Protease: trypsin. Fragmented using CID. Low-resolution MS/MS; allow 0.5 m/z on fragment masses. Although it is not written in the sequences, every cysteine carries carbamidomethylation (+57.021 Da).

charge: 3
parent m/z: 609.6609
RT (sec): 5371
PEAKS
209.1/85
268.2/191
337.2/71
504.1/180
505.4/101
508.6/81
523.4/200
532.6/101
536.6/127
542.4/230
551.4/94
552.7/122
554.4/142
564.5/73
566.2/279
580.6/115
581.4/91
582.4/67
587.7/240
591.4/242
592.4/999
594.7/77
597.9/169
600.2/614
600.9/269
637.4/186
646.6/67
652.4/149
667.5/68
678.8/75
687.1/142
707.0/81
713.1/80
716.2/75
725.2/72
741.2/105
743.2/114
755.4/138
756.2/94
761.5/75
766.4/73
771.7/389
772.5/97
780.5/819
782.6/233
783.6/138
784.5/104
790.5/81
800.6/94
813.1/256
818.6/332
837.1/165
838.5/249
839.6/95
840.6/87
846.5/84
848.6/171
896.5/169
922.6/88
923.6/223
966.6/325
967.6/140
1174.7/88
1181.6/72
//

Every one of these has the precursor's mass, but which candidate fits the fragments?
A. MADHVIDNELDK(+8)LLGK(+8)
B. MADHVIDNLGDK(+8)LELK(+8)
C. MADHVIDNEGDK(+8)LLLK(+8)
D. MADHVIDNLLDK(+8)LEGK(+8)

Selected: B, MADHVIDNLGDK(+8)LELK(+8). Count of matched b and y ions: 12 for A, 21 for B, 14 for C and 14 for D.

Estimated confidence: 99%
Peak assignments: y2+ at 268.2; b9++ at 505.4; y9++ at 523.4; b5+ at 554.4; y15+++ at 566.2; b11++ at 591.4; y11++ at 637.4; y5+ at 646.6; b6+ at 667.5; y12++ at 687.1; b13-H2O++ at 707.0; b13++ at 716.2; y13++ at 755.4; y6+ at 761.5; b14-H2O++ at 771.7; b14++ at 780.5; b7+ at 782.6; b7+ iso1 at 783.6; y7-H2O+ at 800.6; y14++ at 813.1; y7+ at 818.6; b15++ at 837.1; y15++ at 848.6; b8+ at 896.5; b11+ at 1181.6